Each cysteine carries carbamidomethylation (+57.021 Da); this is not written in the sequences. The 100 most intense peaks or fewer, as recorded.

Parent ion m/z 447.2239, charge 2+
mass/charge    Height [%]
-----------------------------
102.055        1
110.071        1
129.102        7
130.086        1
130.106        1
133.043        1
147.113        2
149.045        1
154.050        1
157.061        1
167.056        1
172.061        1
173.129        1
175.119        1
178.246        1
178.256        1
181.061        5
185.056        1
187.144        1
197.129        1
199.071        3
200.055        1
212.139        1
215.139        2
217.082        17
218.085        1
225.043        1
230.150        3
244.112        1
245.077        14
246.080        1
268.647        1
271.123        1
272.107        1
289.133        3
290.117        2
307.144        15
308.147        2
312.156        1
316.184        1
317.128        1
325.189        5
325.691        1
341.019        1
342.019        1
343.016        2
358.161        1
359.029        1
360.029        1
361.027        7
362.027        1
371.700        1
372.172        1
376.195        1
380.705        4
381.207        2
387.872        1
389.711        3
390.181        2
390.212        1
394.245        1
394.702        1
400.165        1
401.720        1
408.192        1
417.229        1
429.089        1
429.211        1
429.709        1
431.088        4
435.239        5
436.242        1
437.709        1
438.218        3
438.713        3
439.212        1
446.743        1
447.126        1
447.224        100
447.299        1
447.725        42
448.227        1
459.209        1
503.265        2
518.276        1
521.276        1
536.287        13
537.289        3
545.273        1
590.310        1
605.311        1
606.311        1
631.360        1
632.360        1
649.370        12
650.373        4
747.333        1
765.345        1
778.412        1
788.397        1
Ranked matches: {"DELKNM[Oxidation]K": "moderate", "EDLKCTK": "very low"}
The evidence is split between these peptides.
Peak labels for the leading candidate: immonium E (102.055); y_1-18 (129.102); y_1-17 (130.086); y_1-18 M+1 (130.106); y_1 (147.113); a_2 (217.082); a_2 M+1 (218.085); y_2-64 (230.150); b_2 (245.077); b_2 M+1 (246.080); y_4^2 (268.647); y_5^2 (325.189); y_5^2 M+1 (325.691); b_3 (358.161); y_6-18^2 (380.705); y_6-18^2 M+1 (381.207); y_6^2 (389.711); y_3-18 (390.181); y_6^2 M+1 (390.212); y_3 (408.192); p-18^2 (438.218); p-17^2 (438.713); p-17^2 M+1 (439.212); p^2 (447.224); p^2 M+1 (447.725); p^2 M+2 (448.227); internal LKNM[Oxidation] (503.265); y_4-18 (518.276); y_4 (536.287); y_4 M+1 (537.289); y_5 (649.370); y_5 M+1 (650.373); b_6 (747.333); y_6 (778.412)

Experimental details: The biological source of the sample is Homo sapiens. Protein cleavage by trypsin. The instrument was Orbitrap Fusion Lumos, and the fragmentation method was HCD.